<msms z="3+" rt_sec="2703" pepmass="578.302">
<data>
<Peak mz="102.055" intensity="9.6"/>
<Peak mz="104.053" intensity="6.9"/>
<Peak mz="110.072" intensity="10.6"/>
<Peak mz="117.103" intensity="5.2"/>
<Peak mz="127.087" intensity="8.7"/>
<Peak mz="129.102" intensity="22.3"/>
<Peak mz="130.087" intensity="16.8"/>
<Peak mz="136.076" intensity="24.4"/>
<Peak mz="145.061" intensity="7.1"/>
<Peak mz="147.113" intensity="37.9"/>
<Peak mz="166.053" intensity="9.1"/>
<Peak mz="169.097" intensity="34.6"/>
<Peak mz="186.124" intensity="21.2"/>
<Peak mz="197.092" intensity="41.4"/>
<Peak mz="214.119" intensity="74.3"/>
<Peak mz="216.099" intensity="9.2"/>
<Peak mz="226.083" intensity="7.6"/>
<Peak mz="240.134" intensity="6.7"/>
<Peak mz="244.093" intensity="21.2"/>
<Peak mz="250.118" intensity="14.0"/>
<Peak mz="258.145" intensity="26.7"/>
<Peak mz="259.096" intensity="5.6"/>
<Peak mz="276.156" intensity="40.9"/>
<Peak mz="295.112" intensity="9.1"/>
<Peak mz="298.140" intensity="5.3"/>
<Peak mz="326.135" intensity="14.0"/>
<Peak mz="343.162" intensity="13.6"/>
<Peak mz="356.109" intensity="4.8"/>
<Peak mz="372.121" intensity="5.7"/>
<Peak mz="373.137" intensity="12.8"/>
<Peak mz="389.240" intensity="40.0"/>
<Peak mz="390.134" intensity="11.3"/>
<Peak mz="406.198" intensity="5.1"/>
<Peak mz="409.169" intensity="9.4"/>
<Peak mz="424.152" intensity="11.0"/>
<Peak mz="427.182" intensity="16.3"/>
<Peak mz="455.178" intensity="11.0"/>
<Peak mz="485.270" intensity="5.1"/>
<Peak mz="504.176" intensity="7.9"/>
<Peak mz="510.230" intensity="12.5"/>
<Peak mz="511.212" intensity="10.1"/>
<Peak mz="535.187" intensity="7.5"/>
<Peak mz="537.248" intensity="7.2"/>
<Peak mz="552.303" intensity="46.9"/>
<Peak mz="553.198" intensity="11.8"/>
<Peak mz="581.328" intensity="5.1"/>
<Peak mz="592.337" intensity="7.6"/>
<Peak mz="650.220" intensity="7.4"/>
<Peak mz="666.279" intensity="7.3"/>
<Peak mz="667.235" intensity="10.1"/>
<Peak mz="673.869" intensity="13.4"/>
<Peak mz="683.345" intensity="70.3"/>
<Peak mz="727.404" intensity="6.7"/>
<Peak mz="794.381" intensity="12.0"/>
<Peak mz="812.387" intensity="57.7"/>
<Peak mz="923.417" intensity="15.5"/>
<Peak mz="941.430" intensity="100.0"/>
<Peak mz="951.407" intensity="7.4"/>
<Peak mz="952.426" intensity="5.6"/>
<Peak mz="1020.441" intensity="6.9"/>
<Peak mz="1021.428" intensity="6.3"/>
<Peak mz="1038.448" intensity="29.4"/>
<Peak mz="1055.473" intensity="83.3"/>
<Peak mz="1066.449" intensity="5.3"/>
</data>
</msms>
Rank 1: SGNQYMLHRVIEGTK
Probability: 90%
PTMs: none | Bond coverage: 4 of 14 | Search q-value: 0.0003 | Precursor neutral mass: 1731.884 Da | Order not shown by the fragments: S1-G2, N3-Q4, M6-T14
Ion assignments:
102.055: imm E
104.053: imm M
110.072: imm H
129.102: y1-18
130.087: y1-17
136.076: imm Y
145.061: b2
147.113: y1
592.337: y10^2+
673.869: y11^2+
Probable co-eluting peptide: VNEEMYIEK [z=2] - b2 214.119, y2 276.156, b3 343.162, y3 389.240, y4 552.303, y5 683.345, y6 812.387, y7 941.430, y8 1055.473

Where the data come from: Species of origin: Mus musculus. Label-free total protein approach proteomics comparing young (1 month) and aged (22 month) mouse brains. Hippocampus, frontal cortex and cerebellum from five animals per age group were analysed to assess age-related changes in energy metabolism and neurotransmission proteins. Sample details: strain: C57BL/10J; extract: SDS lysate, MED FASP LysC and trypsin digest. Cleavage enzyme: trypsin. Peptides were fragmented with HCD and the spectra were recorded on Q Exactive HF.